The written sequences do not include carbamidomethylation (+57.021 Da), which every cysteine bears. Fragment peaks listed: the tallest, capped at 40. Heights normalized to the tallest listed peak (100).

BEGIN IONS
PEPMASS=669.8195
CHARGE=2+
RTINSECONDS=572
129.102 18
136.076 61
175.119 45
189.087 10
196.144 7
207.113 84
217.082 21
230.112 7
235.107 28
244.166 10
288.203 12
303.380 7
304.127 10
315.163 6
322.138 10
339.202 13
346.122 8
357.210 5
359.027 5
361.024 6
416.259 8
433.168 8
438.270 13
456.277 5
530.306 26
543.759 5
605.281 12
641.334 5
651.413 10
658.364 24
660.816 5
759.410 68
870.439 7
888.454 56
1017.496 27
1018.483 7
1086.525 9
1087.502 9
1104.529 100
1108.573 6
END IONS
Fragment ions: 1104.529: y9; 207.113: a2; 759.410: y6; 136.076: imm Y; 888.454: y7; 175.119: y1; 235.107: b2; 1017.496: y8; 530.306: y4; 658.364: y5; 217.082: int(SE); 288.203: y2; 189.087: int(SE-CO); 322.138: b3; 304.127: b3-H2O; 1086.525: y9-H2O; 1087.502: y9-NH3; 433.168: b4-H2O; 346.122: int(SEE); 416.259: y3; 870.439: y7-H2O; 230.112: int(TQ); 641.334: y5-NH3; 660.816: precursor-H2O²⁺; 543.759: y9-H2O²⁺
Matches:
1) AYSEETQNQIR: secure, 99%
Molecular formula: C55H87N17O22 | Calculated mass: 1337.6212 Da | Precursor error: +2.5 ppm | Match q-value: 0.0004 | Precursor neutral mass: 1337.624 Da

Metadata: Proteins were subjected to digestion with trypsin. Which fragmentation method? HCD.